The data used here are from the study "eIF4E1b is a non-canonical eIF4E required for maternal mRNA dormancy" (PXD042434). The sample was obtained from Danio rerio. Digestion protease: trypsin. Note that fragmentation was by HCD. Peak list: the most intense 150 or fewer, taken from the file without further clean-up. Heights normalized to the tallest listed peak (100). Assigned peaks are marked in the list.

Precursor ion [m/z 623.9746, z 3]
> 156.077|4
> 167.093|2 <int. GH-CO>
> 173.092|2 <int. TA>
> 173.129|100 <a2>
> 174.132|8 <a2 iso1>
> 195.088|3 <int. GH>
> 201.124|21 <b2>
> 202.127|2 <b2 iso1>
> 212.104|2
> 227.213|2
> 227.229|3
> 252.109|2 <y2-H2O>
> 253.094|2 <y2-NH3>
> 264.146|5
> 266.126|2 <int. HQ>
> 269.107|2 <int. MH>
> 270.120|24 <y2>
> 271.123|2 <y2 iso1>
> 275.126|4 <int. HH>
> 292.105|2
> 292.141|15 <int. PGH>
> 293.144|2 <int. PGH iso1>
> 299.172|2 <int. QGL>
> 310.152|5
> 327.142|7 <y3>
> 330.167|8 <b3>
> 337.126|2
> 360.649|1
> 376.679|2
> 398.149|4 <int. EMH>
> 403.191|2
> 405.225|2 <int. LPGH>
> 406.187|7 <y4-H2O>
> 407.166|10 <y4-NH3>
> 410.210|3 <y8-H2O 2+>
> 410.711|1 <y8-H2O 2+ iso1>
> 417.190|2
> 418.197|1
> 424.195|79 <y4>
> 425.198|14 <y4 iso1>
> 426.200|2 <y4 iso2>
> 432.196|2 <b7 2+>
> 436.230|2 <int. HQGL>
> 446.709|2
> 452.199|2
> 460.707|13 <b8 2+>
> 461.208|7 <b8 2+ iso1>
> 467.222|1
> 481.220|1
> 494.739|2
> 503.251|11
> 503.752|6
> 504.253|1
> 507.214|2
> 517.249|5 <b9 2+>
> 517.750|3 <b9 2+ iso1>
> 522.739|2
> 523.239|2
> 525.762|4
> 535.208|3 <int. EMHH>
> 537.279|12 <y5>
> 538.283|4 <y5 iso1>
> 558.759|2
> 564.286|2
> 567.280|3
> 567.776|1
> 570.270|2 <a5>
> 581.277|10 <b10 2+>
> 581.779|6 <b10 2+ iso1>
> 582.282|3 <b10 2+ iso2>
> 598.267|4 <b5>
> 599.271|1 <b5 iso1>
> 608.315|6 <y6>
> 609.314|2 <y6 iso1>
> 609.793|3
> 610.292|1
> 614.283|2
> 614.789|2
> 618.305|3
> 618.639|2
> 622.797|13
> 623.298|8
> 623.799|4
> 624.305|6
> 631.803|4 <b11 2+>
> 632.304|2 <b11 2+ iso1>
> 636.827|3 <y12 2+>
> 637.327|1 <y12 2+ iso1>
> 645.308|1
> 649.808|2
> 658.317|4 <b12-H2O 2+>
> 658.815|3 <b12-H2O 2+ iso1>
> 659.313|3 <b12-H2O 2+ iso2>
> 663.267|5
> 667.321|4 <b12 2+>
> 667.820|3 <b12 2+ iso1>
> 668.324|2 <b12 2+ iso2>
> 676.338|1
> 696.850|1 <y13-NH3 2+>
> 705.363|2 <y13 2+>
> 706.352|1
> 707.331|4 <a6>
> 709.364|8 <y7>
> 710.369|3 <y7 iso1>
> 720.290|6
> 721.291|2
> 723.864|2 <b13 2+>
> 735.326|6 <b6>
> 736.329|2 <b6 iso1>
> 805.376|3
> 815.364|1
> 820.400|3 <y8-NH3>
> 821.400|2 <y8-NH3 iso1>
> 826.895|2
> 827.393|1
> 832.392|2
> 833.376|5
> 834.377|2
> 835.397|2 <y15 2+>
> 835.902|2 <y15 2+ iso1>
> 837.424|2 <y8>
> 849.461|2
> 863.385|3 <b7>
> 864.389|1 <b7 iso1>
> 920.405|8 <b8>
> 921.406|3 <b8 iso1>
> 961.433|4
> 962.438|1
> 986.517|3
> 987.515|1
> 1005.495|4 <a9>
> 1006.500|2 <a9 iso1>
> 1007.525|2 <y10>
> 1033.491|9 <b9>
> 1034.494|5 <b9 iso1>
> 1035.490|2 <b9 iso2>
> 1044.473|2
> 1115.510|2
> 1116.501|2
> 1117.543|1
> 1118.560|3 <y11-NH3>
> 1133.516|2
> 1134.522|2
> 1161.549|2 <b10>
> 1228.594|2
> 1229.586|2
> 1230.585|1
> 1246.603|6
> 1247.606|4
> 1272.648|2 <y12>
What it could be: {"SIEMHHQGLQTALPGHN": 0.99}
Monoisotopic mass: 1868.8952 Da
Protein match: Elongation factor 1-alpha (eef1a1l3, Q7ZWA1)
Protein's organism: Danio rerio
Specificity: one end was not made by the enzyme